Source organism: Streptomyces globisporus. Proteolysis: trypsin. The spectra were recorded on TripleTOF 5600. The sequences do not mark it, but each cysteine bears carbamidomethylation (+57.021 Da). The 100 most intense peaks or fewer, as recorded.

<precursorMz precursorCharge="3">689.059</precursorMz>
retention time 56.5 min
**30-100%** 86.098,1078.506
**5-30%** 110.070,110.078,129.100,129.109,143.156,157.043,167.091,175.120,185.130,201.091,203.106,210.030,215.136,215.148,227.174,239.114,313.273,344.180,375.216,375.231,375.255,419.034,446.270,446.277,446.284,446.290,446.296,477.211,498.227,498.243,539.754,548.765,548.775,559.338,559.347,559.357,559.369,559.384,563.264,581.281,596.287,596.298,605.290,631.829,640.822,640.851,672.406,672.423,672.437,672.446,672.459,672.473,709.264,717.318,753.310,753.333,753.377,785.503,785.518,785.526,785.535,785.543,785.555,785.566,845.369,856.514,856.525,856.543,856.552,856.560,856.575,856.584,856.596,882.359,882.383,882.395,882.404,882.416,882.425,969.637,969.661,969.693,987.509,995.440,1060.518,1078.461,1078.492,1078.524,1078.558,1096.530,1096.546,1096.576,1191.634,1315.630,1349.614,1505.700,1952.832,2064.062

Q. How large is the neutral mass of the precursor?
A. It comes to 2064.155 Da, via (m/z − 1.00728) × 3.

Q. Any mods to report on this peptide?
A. No modifications to list.

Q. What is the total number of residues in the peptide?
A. It has 20 residues.

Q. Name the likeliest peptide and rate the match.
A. {"GVHEASTAELTLALILASLR": 0.99}

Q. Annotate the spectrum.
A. 86.098 is imm(L/I), 175.120 is y1, 672.437 is y6, 559.357 is y5, 640.822 is b13(2+), 539.754 is b11-H2O(2+), 548.765 is b11(2+), 785.526 is y7, 596.298 is b12-H2O(2+), 498.243 is b10(2+), 446.270 is y4, 110.070 is imm(H), 856.560 is y8, 969.637 is y9, 375.231 is y3, 882.395 is b9, 344.180 is internal ELT, 1096.530 is b11, 1078.524 is b11-H2O, 631.829 is b13-H2O(2+), 563.264 is b6-H2O, 129.100 is a2

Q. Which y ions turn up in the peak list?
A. y1, y3, y4, y5, y6, y7, y8 and y9.

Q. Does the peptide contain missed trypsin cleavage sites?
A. No site was missed.